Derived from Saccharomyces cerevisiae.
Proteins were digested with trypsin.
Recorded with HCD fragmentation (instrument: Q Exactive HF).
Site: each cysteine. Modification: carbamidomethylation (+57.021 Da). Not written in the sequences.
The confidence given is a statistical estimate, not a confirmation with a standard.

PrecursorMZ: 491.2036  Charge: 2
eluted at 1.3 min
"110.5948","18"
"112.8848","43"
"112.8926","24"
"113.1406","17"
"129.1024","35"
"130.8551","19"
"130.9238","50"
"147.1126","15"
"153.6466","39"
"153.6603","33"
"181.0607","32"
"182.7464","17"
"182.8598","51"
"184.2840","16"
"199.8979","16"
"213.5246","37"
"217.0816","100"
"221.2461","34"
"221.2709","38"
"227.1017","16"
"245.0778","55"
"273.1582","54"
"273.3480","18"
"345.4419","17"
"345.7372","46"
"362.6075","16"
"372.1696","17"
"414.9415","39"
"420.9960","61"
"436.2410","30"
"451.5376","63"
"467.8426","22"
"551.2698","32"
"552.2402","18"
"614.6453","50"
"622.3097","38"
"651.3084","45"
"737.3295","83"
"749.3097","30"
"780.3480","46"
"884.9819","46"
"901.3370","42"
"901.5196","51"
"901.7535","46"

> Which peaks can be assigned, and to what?
147.1126 is y1 +K; 436.2410 is y4 +STT; 551.2698 is y5 +D; 622.3097 is y6 +A; 737.3295 is y7 +D; 245.0778 is b2 +DE; 129.1024 is y1-H2O; 217.0816 is a2

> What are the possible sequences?
1. DEDADSTTK (very high, 99%)

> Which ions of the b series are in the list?
b2.

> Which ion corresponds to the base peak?
You are looking at a2 at m/z 217.0816, which corresponds to the first 2 residues (DE), charge 1+, minus CO.

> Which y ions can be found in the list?
y1, y4, y5, y6 and y7.